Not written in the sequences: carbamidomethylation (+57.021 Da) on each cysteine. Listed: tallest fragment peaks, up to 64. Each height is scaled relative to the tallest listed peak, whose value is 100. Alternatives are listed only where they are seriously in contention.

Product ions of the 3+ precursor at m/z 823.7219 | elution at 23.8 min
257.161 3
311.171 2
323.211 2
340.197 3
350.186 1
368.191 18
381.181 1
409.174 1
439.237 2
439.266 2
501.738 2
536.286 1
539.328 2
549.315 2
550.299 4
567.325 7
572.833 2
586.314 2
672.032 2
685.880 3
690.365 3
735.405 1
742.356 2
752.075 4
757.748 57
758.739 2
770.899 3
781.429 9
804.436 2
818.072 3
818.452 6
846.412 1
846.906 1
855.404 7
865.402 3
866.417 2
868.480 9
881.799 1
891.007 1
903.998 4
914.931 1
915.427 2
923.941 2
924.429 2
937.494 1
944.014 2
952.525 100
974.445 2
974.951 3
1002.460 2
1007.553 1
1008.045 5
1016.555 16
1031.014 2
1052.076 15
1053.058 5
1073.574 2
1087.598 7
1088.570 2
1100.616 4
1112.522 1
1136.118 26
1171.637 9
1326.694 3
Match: SSAYLTHPVFNSYHSETEMLR [0.90]
Bonds covered: 7 of 20
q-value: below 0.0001
From protein: Glycine dehydrogenase (decarboxylating) (gcvP, A0A7Y4MRW8)
Residues: 473-493
Neutral mass: 2468.144 Da
Interpreted peaks: [(855.404, "y14++"), (865.402, "y7"), (974.951, "y16++ isotope"), (501.738, "y8++"), (974.445, "y16++"), (742.356, "b7-H2O"), (915.427, "y15-NH3++"), (1002.460, "y8"), (1031.014, "y17++"), (923.941, "y15++"), (846.906, "y14-H2O++ isotope"), (381.181, "y6-NH3++"), (846.412, "y14-H2O++"), (409.174, "b4"), (914.931, "y15-H2O++"), (1112.522, "y18++")]
Another precursor seems to contribute: KAPAAQPAPGVRPEPTVLPLSSMR (3+), giving b5 439.266, b6 567.325, y6 690.365, y10 1100.616

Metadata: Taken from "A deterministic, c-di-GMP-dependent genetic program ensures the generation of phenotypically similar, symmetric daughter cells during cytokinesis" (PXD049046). Species of origin: Myxococcus xanthus. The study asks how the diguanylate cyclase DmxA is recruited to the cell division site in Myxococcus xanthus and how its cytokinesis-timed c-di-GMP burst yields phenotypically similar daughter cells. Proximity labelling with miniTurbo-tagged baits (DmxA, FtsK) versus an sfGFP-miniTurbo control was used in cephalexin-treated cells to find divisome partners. Sample conditions: material: cells; treatment: biotin 100 µM and cephalexin 35 µg/ml; time: 4 h; medium: 1% CTT liquid medium; extract: streptavidin enrichment of biotinylated proteins, on-bead tryptic digest. Protein digestion was performed with trypsin. Run on Orbitrap Exploris 480, fragmented with HCD.